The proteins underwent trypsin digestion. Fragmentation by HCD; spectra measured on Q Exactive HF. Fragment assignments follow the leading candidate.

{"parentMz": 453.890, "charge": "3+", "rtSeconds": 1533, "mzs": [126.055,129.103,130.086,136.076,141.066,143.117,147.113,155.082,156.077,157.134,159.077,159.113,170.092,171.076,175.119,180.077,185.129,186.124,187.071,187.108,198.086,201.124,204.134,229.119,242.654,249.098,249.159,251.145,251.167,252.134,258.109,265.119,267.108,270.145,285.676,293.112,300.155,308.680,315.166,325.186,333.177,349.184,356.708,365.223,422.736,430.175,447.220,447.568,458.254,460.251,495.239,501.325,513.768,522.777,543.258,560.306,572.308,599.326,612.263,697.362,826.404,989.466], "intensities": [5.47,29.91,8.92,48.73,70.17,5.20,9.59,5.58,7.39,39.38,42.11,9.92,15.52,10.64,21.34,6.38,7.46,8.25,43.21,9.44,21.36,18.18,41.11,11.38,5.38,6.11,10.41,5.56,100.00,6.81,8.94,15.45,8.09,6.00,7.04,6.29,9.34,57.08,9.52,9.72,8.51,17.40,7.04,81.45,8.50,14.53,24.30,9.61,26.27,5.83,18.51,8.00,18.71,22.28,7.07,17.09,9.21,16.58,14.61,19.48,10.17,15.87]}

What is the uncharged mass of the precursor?
Multiplying (m/z − 1.00728) by 3 gives a neutral mass of 1358.648 Da.

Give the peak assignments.
147.113 = y1; 204.134 = y2; 333.177 = y3; 447.220 = y4; 560.306 = y5; 697.362 = y6; 349.184 = y6++; 826.404 = y7; 989.466 = y8; 495.239 = y8++; 187.071 = b2; 258.109 = b3; 129.103 = y1-H2O; 130.086 = y1-NH3; 186.124 = y2-H2O; 187.108 = y2-NH3; 315.166 = y3-H2O; 159.077 = a2; 300.155 = int. DAI; 430.175 = int. YEH; 543.258 = int. IYEH; 136.076 = immonium Y

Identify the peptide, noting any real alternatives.
ADAIYEHINEGK (prob. 0.99)